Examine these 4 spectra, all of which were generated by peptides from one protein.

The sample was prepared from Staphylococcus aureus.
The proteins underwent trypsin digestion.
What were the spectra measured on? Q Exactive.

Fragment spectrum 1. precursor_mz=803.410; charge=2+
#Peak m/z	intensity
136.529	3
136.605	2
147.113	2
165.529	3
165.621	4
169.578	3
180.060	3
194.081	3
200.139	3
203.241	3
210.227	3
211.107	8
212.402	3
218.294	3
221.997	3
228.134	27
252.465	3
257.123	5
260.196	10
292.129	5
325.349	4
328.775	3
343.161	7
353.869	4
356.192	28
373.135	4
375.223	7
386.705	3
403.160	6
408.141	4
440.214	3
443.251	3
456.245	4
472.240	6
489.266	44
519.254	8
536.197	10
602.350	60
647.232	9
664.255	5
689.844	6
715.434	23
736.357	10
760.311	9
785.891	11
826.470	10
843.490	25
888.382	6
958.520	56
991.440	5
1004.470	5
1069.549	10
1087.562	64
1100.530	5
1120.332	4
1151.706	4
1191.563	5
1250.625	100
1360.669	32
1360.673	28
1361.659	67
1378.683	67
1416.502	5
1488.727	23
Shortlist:
- VQQYEDQIINDLK (very high, 99%)
Identified fragments:
y1	147.113
y2	260.196
y3	375.223
y4	489.266
y5	602.350
y6	715.434
y7	843.490
y8	958.520
y9	1087.562
y10	1250.625
y11	1378.683
y11^2	689.844
b2	228.134
b3	356.192
b4	519.254
b8	1004.470
y4-NH3	472.240
y7-NH3	826.470
y9-H2O	1069.549
y11-H2O	1360.673
y11-NH3	1361.659
y12-H2O	1488.727
b2-NH3	211.107
b9-NH3	1100.530
a2	200.139
int(QQ)	257.123
int(QY)	292.129
int(IND)	343.161
int(EDQ)	373.135
int(YED)	408.141
int(IIND)	456.245
int(QYED)	536.197

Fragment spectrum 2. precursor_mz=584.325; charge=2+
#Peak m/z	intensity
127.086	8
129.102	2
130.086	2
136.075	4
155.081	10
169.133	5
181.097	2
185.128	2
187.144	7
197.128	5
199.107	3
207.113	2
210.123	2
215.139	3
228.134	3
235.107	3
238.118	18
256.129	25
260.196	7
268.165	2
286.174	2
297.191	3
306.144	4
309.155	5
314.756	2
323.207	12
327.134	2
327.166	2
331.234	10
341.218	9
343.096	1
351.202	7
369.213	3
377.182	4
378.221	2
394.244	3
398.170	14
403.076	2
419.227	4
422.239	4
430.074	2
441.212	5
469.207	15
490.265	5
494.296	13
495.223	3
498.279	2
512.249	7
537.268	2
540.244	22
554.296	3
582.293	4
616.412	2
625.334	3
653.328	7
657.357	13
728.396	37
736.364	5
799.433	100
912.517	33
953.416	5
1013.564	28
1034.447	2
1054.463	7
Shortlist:
- GPTIAAYYAIK (very high, 99%)
Identified fragments:
y2	260.196
y3	331.234
y4	494.296
y5	657.357
y6	728.396
y7	799.433
y8	912.517
y9	1013.564
b2	155.081
b3	256.129
b4	369.213
y1-H2O	129.102
y1-NH3	130.086
y9-H2O^2	498.279
b3-H2O	238.118
b4-H2O	351.202
b5-H2O	422.239
a2	127.086
a3	228.134
a4	341.218
int(PT-H2O)	181.097
int(IA)	185.128
int(TI-CO)	187.144
int(TI-H2O)	197.128
int(PT)	199.107
int(AY-CO)	207.113
int(TI)	215.139
int(AY)	235.107
int(TIA-H2O)	268.165
int(TIA)	286.174
int(AAY)	306.144
int(YY)	327.134
int(AYY)	398.170
int(IAAY)	419.227
int(AAYY)	469.207
immonium Y	136.075

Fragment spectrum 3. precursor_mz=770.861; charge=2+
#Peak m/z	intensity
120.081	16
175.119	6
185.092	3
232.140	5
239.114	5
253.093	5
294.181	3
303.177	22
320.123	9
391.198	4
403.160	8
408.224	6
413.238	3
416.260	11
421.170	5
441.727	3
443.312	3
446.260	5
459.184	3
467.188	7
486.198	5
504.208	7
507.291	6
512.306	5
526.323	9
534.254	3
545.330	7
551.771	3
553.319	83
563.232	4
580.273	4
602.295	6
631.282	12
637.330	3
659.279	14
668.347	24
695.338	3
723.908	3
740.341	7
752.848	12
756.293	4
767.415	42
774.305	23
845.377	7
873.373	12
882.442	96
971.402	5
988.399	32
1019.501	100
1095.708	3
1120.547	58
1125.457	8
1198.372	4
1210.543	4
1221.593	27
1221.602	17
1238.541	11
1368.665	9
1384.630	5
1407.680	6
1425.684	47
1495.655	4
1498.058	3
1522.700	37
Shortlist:
- DGFTTHDVDHIAGR (very high, 99%)
Identified fragments:
y1	175.119
y2	232.140
y3	303.177
y4	416.260
y5	553.319
y6	668.347
y7	767.415
y8	882.442
y8^2	441.727
y9	1019.501
y10	1120.547
y11	1221.593
y12	1368.665
y13	1425.684
b3	320.123
b4	421.170
b6	659.279
b7	774.305
b8	873.373
b9	988.399
b10	1125.457
b10^2	563.232
b11	1238.541
y10-H2O^2	551.771
y11-H2O^2	602.295
y13-H2O	1407.680
b4-H2O	403.160
b5-H2O	504.208
b7-H2O	756.293
a6	631.282
a8	845.377
a11	1210.543
int(TH)	239.114
int(HD)	253.093
int(HDVD)	467.188
immonium F	120.081

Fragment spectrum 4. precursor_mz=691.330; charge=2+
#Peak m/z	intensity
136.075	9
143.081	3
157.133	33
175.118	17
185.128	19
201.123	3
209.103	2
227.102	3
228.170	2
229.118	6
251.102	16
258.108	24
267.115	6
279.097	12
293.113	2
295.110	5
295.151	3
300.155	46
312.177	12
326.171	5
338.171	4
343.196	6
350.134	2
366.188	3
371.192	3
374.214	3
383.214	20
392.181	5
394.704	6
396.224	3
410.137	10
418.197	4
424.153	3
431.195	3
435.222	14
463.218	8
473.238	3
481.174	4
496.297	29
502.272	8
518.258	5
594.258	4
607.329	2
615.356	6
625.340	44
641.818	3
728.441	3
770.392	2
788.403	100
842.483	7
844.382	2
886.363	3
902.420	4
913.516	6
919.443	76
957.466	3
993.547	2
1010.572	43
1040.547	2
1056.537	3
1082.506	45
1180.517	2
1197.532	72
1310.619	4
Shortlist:
- ALDYMYEIAHR (very high, 99%)
Identified fragments:
y1	175.118
y2	312.177
y3	383.214
y4	496.297
y5	625.340
y6	788.403
y6^2	394.704
y7	919.443
y8	1082.506
y9	1197.532
y10	1310.619
b2	185.128
b3	300.155
b4	463.218
b5	594.258
b7	886.363
y2-NH3	295.151
y3-NH3	366.188
y5-H2O	607.329
y6-H2O	770.392
y7-NH3	902.420
y9-NH3	1180.517
a2	157.133
a4	435.222
int(LD-CO)	201.123
int(AH)	209.103
int(LD)	229.118
int(DY-CO)	251.102
int(YM-CO)	267.115
int(DY)	279.097
int(YE)	293.113
int(YM)	295.110
int(LDY)	392.181
int(DYM)	410.137
int(MYE)	424.153
immonium Y	136.075
Likely co-fragmented peptide: AADLPANLIQAQR [z=2] - b2 143.081, b3 258.108, b4 371.192, y3 374.214, y4 502.272, y5 615.356, y6 728.441, y7 842.483, y8 913.516, y9 1010.572

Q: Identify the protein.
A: Putative dipeptidase SAV1751 (SAV1751, Q7A2R1).

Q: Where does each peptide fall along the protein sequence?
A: VQQYEDQIINDLK (6-18), ALDYMYEIAHR (45-55), DGFTTHDVDHIAGR (56-69), GPTIAAYYAIK (118-128).

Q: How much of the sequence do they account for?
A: Sequence coverage: 49/469 residues, 10%.